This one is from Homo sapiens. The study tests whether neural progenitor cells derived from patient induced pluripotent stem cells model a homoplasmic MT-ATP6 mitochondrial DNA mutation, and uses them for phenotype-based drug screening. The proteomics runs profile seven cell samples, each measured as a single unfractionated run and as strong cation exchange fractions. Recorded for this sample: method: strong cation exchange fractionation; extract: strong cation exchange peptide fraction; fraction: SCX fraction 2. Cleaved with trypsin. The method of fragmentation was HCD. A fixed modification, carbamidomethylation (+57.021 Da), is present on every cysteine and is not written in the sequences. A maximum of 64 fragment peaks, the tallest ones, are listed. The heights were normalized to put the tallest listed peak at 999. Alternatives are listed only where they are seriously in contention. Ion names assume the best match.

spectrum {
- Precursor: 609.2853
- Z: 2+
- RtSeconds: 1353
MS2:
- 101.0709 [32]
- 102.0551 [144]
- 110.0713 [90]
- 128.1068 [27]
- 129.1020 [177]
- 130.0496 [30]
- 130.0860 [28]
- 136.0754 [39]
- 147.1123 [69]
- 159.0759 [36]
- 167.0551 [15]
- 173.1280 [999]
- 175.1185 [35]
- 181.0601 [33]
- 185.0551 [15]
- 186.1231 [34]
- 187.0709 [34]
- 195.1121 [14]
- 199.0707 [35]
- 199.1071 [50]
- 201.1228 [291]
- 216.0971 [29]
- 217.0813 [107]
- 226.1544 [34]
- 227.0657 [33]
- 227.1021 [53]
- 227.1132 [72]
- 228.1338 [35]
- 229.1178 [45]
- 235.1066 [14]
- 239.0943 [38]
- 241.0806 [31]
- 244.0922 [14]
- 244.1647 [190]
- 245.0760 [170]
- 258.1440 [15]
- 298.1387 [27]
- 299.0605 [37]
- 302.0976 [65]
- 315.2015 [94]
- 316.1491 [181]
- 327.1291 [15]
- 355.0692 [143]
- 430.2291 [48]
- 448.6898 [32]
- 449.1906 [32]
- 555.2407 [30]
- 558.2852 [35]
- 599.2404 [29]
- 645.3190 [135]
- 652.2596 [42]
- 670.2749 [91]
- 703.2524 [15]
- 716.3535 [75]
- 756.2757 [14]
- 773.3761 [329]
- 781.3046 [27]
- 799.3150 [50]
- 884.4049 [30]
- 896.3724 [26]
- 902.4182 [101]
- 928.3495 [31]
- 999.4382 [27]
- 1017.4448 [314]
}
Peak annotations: 147.1123 y1 +K, 244.1647 y2 +P, 315.2015 y3 +A, 430.2291 y4 +D, 558.2852 y5 +Q, 645.3190 y6 +S, 716.3535 y7 +A, 773.3761 y8 +G, 902.4182 y9 +E, 1017.4448 y10 +D, 201.1228 b2 +SL, 316.1491 b3 +D, 129.1020 y1-H2O, 130.0860 y1-NH3, 226.1544 y2-H2O, 884.4049 y9-H2O, 999.4382 y10-H2O, 298.1387 b3-H2O, 555.2407 b6-H2O, 173.1280 a2, 159.0759 internal-AS, 187.0709 internal-EG, 216.0971 internal-SQ, 217.0813 internal-DE-CO, 227.0657 internal-DE-H2O, 229.1178 internal-LD, 244.0922 internal-QD, 245.0760 internal-DE, 302.0976 internal-DEG, 101.0709 imm(Q), 102.0551 imm(E)
Interpretation: SLDEGASQDAPK
Posterior probability: 0.99
Mods: none | Elemental formula: C49H80N14O22 | Theoretical neutral mass: 1216.5572 Da | Observed mass: 1216.556 Da | Order taken from the database: S1-L2